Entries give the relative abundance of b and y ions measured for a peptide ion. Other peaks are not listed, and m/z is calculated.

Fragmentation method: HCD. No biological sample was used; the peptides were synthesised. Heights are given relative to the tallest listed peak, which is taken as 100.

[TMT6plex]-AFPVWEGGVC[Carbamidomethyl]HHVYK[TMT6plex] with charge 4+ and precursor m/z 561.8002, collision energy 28
301.207	2	b1
376.276	5	y1
388.237	2	y4++
410.220	2	y8+++
429.227	4	y9+++
448.276	50	b2
456.766	4	y5++
472.241	5	y10+++
534.268	14	y11+++
536.782	7	y6++
539.339	12	y2
545.328	4	b3
586.316	3	y7++
614.827	13	y8++
638.407	7	y3
643.337	100	y9++
644.397	81	b4
707.859	52	y10++
735.364	1	b11++
775.466	6	y4
800.898	44	y11++
830.476	13	b5
850.432	1	y12++
912.525	1	y5
959.519	1	b6
1073.562	1	b8

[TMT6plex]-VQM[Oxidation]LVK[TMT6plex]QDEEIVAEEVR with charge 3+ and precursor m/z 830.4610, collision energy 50
175.119	100	y1
274.187	92	y2
329.239	83	b1
403.230	22	y3
457.297	74	b2
532.273	6	y4
603.310	14	y5
604.333	8	b3
702.378	15	y6
717.417	3	b4
815.462	16	y7
816.485	9	b5
837.449	2	y12++
837.960	3	b10++
944.505	15	y8
1073.547	30	y9
1108.598	2	b15++
1188.574	8	y10
1316.633	5	y11

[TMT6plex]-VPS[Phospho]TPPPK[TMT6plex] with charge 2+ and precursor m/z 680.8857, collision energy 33
329.239	100	b1
334.221	12	y4++
376.276	12	y1
426.291	2	b2
473.328	14	y2
570.381	28	y3
667.434	50	y4
768.482	5	y5
1032.533	1	y7

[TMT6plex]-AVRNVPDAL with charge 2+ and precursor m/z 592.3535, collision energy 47
132.102	34	y1
203.139	15	y2
301.207	87	b1
318.166	4	y3
335.714	100	b4++
385.248	15	b5++
400.276	81	b2
415.219	30	y4
433.774	15	b6++
491.288	82	b7++
514.287	6	y5
526.806	1	b8++
556.377	12	b3
670.420	12	b4
769.488	3	b5
784.431	3	y7
883.500	3	y8
981.568	7	b7

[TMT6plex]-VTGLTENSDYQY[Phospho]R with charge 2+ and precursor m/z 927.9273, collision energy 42
175.119	71	y1
329.239	79	b1
418.149	11	y2
430.286	33	b2
487.308	52	b3
546.207	5	y3
600.392	43	b4
701.440	18	b5
709.271	100	y4
830.482	22	b6
911.329	10	y6
944.525	7	b7
1025.372	9	y7
1146.584	25	b9
1526.616	6	y12

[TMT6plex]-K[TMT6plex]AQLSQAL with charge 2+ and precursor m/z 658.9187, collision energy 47
132.102	57	y1
203.139	24	y2
450.308	100	b4++
493.824	86	b5++
557.853	24	b6++
587.428	62	b1
658.465	33	b2
786.524	48	b3
899.608	10	b4
986.640	10	b5

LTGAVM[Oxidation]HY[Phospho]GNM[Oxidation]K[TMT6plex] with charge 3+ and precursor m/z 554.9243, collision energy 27
215.139	29	b2
262.159	5	y2++
343.198	4	b4
376.276	11	y1
485.199	3	b8++
523.311	8	y2
537.736	7	y6++
611.253	21	y7++
660.788	22	y8++
696.306	8	y9++
724.817	100	y10++
775.341	33	y11++
937.405	4	y5

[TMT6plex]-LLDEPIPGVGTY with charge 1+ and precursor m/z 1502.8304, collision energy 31
343.254	13	b1
456.338	11	b2
571.365	75	b3
593.293	48	y6
700.408	57	b4
706.377	1	y7
797.461	49	b5
803.430	4	y8
910.545	100	b6
1007.597	2	b7
1064.619	14	b8
1163.687	17	b9
1220.709	4	b10
1321.756	4	b11

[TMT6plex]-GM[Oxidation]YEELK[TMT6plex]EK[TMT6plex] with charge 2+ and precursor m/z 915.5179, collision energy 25
287.192	14	b1
376.276	100	y1
434.227	17	b2
505.318	51	y2
552.855	25	y5++
597.290	18	b3
663.362	25	b7++
698.908	20	y7++
726.333	33	b4
727.884	70	b8++
855.376	58	b5
968.460	30	b6
975.660	68	y4
1104.703	58	y5
1233.745	26	y6
1325.718	25	b7
1396.809	21	y7
1454.760	50	b8

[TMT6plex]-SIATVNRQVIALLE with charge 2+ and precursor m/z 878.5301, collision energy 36
148.060	5	y1
261.145	15	y2
317.202	25	b1
374.229	1	y3
430.286	14	b2
486.295	15	b7++
501.323	13	b3
550.325	11	b8++
558.350	2	y5
599.859	27	b9++
602.371	12	b4
656.401	42	b10++
691.919	100	b11++
701.440	11	b5
748.462	86	b12++
805.004	48	b13++
815.482	7	b6
971.584	2	b7
1055.621	4	y9
1099.642	3	b8
1154.689	3	y10
1198.711	3	b9
1255.737	5	y11
1311.795	2	b10
1326.774	8	y12
1382.832	3	b11
1439.858	3	y13

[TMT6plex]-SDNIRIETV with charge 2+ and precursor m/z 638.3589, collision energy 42
118.086	10	y1
219.134	20	y2
317.202	15	b1
408.232	38	b5++
432.229	71	b2
464.774	7	b6++
529.296	25	b7++
546.272	100	b3
579.819	7	b8++
617.362	7	y5
659.356	38	b4
730.446	6	y6
844.489	51	y7
959.516	10	y8

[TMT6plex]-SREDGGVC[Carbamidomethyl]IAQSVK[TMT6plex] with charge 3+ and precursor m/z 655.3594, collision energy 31
301.677	3	b3++
345.721	5	y4++
359.190	100	b4++
376.276	40	y1
387.701	2	b5++
416.212	4	b6++
465.746	6	b7++
475.344	24	y2
545.761	54	b8++
562.376	59	y3
602.303	46	b9++
637.822	74	b10++
690.435	46	y4
701.851	50	b11++
717.373	9	b4
745.367	20	b12++
746.387	4	y12++
761.472	50	y5
794.901	7	b13++
874.556	12	y6
930.484	5	b7
1034.587	6	y7
1090.515	7	b8
1203.599	5	b9
1247.698	36	y10
1274.636	8	b10